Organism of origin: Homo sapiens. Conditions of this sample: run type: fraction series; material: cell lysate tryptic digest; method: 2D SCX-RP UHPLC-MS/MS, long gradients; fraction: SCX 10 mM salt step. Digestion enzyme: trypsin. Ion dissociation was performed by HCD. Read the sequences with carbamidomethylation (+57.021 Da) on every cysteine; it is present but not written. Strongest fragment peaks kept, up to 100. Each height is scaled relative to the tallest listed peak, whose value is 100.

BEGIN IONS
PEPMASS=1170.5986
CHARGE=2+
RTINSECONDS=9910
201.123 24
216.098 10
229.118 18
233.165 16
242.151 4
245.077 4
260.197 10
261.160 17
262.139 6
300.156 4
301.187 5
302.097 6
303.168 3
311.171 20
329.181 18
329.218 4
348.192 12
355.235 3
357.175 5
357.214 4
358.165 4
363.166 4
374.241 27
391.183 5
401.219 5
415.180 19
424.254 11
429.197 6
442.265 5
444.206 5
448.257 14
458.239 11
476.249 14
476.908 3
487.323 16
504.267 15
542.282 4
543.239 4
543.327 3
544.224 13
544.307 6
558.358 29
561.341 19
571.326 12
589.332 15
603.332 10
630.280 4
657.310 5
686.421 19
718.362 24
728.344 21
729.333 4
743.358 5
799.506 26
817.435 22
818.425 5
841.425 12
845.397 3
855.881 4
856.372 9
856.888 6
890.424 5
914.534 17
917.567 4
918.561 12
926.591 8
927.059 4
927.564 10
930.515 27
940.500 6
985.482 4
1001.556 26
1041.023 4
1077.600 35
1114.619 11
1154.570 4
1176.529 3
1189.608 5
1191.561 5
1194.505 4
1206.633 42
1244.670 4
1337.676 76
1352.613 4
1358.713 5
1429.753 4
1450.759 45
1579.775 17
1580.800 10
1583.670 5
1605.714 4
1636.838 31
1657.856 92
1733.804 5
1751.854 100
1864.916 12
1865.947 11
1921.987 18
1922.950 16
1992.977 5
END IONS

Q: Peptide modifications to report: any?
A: Yes. Modification(s): deamidation on N7.

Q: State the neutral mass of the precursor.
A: 2339.183 Da, calculated as (m/z − 1.00728) × 2.

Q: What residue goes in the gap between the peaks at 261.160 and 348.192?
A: The interval measures 87.032 and matches serine (S), residue mass 87.032.

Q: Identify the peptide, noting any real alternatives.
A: LFSAGLN[+0.9840]GEIMEYDLQALNIK
How sure: high, 99%
Competing matches: none

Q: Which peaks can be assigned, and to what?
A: 1751.854 -> y15+ | 1337.676 -> y11+ | 1450.759 -> y12+ | 1206.633 -> y10+ | 1077.600 -> y9+ | 1636.838 -> y14+ | 558.358 -> y5+ | 374.241 -> y3+ | 799.506 -> y7+ | 201.123 -> int. LN[+0.9840]-CO | 561.341 -> a6+ | 686.421 -> y6+ | 415.180 -> int. LN[+0.9840]GE | 229.118 -> int. LN[+0.9840] | 329.181 -> int. SAGL | 1921.987 -> y17+ | 914.534 -> y8+ | 261.160 -> b2+ | 487.323 -> y4+ | 233.165 -> a2+ | 589.332 -> b6+ | 448.257 -> a5+ | 476.249 -> b5+ | 348.192 -> b3+ | 1864.916 -> y16+ | 571.326 -> b6-H2O+ | 458.239 -> b5-H2O+ | 216.098 -> int. SAG | 260.197 -> y2+ | 302.097 -> int. N[+0.9840]GE | 401.219 -> b4-H2O+ | 1992.977 -> y18+ | 890.424 -> b9+ | 357.175 -> int. DLQ | 1189.608 -> y10-NH3+ | 985.482 -> b10-H2O+ | 357.214 -> y3-NH3+ | 300.156 -> int. GEI | 242.151 -> int. LQ | 363.166 -> int. FSAG

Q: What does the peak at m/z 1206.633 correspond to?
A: The m/z 1206.633 peak is y10+, meaning the last 10 residues (EYDLQALNIK), charge 1+.